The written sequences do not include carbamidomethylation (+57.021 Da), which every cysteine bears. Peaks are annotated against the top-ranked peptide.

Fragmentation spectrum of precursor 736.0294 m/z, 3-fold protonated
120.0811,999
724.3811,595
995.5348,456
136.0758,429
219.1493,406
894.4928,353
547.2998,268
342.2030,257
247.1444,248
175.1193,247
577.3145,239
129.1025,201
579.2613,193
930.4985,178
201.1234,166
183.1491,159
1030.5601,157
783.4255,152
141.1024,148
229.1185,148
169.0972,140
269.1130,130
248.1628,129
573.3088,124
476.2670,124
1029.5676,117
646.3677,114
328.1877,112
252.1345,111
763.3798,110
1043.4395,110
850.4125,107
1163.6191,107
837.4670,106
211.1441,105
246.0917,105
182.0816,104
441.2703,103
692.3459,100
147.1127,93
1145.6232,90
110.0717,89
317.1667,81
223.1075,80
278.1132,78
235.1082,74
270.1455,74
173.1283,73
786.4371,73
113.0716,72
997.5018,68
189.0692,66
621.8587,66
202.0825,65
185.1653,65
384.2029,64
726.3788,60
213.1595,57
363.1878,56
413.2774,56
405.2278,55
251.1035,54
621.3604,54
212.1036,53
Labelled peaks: 175.1193 y1, 405.2278 y3, 476.2670 y4, 577.3145 y5, 724.3811 y6, 837.4670 y7, 894.4928 y8, 995.5348 y9, 1163.6191 y11, 247.1444 b2, 1043.4395 b10, 1145.6232 y11-H2O, 573.3088 y11-H2O++, 219.1493 a2, 141.1024 internal-PA-CO, 169.0972 internal-PA, 202.0825 internal-SN, 212.1036 internal-NP, 223.1075 internal-SY-CO, 235.1082 internal-FS, 251.1035 internal-SY, 252.1345 internal-PAT-H2O, 270.1455 internal-PAT, 278.1132 internal-YN, 120.0811 imm(F), 136.0758 imm(Y)
Peptide: VFSNSGSSYNPATGIFTAMVR, 90%
Bond coverage: 10 of 20
Source protein: Complement C1q-like protein 2 (LOC106563105, A0A1S3KZ01)
Position in protein: 147-167
Observed mass: 2205.066 Da
Order not shown by the fragments: V1-F2, S3-N10, P11-A12, M19-V20

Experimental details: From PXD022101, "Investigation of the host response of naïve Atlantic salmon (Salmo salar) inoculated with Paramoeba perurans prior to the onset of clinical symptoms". The sample was sourced from Salmo salar. The sample: material: blood serum. Digestion: trypsin. The peptide ions were fragmented by HCD; the mass spectrometer was Q Exactive.